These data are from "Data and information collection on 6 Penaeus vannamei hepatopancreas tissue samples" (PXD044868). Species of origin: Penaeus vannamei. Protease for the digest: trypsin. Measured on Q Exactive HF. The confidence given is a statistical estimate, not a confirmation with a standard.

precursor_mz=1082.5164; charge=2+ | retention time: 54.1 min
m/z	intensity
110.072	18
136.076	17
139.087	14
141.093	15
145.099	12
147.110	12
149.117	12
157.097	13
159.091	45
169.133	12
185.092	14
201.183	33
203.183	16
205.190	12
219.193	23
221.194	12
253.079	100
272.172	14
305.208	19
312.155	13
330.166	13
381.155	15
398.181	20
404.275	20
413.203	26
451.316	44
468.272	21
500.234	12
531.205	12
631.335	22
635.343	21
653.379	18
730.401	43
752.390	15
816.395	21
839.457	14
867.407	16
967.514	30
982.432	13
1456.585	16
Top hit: NPWGNEAEWLGAWSDK(itraq8)
P(correct): 80%
Explained peaks:
- Imm-W, 159.091
- b3-NH3, 381.155
- b3, 398.181
- y1, 451.316
- y3, 653.379
- y4, 839.457
- y6, 967.514